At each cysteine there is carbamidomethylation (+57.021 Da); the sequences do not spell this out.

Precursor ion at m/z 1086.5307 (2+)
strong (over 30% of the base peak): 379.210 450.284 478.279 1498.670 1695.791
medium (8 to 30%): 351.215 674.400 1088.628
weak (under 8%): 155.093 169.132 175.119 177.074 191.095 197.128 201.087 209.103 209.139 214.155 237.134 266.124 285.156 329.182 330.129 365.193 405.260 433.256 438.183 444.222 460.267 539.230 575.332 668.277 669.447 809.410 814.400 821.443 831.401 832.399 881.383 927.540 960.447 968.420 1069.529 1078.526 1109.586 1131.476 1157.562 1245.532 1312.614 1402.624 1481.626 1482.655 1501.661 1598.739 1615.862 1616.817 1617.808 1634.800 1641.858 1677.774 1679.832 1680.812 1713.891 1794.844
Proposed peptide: LGAHVPVPGVNYSNVETCMK - near certain, 99%
Calculated mass: 2171.0503 Da
Precursor error: -1.6 ppm
Explained intensity: 63%
Bonds covered: 11 of 19
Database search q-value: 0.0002
Protein match: Protein translocase subunit SecY (secY, A0ABY3Z3L5)
Protein positions: 30-49
Species: Streptomyces rimosus
Neutral mass: 2171.047 Da
Stretches of unproven order: L1-H4, P8-V10, N14-V15, C18-K20
What each peak is: 1498.670 is y13 | 478.279 is b5 | 450.284 is a5 | 379.210 is b4 | 351.215 is a4 | 674.400 is b7 | 365.193 is internal GAHV | 1677.774 is y15-NH3 | 968.420 is y8 | 433.256 is internal HVPV | 539.230 is y4 | 237.134 is internal HV | 1245.532 is y10 | 266.124 is internal GAH | 1617.808 is b16-NH3 isotope | 438.183 is y3 | 575.332 is b6 | 881.383 is y7 | 1131.476 is y9 | 668.277 is y5 | 1616.817 is b16-NH3 | 209.139 is internal HV-CO | 460.267 is b5-H2O | 169.132 is internal VP-CO | 209.103 is internal AH | 197.128 is internal VP | 927.540 is b10 | 214.155 is a3

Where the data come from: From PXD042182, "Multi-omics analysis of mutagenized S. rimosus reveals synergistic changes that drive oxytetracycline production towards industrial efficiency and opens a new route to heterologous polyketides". Organism of origin: Streptomyces rimosus subsp. rimosus. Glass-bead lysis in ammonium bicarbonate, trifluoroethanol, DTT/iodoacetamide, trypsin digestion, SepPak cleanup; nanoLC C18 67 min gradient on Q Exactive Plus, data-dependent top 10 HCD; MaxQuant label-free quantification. Sample conditions: material: cells. Digestion: trypsin. Charge deconvolution was applied to those fragments whose charge was readable.